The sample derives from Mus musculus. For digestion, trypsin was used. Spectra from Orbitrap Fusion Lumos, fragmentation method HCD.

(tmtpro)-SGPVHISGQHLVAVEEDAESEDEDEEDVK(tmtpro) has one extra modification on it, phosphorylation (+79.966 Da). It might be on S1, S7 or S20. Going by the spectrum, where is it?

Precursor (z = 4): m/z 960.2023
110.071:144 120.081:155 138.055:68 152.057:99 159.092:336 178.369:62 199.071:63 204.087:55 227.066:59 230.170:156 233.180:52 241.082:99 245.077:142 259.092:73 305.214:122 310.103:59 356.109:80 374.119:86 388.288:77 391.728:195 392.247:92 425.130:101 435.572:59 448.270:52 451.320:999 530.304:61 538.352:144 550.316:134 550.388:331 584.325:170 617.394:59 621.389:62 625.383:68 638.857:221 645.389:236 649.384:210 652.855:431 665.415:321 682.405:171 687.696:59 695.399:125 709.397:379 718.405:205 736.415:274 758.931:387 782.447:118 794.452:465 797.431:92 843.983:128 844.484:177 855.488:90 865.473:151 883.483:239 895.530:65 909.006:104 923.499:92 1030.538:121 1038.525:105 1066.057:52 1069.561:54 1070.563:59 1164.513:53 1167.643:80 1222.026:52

Checked against b10 2+ at 652.855, b11 2+ at 709.397 and b12 2+ at 758.931: S20 fits, no fit for S7. S20, not S1, is consistent with b10 2+ at 652.855, b11 2+ at 709.397 and b12 2+ at 758.931. The modification sits at S20, so the peptide is (tmtpro)-SGPVHISGQHLVAVEEDAES(ph)EDEDEEDVK(tmtpro).

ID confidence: 0.99
Marked peaks: H immonium = 110.071 | internal ED-H2O = 227.066 | internal EE-H2O = 241.082 | internal ED = 245.077 | internal EE = 259.092 | whole tag = 305.214 | internal EED-H2O = 356.109 | internal EED = 374.119 | b5 2+ = 391.728 | b1 = 392.247 | b10 3+ = 435.572 | b6 2+ = 448.270 | y1 = 451.320 | y2 = 550.388 | b9 2+ = 584.325 | a4 = 617.394 | b4 = 645.389 | b10 2+ = 652.855 | y3 = 665.415 | b11 2+ = 709.397 | b12 2+ = 758.931 | b5 = 782.447 | y4 = 794.452 | b14 2+ = 843.983 | b14 2+ 13C = 844.484 | b6 = 895.530 | y5 = 923.499 | b17 2+ = 1030.538 | y6 = 1038.525 | b18 2+ = 1066.057 | b9 = 1167.643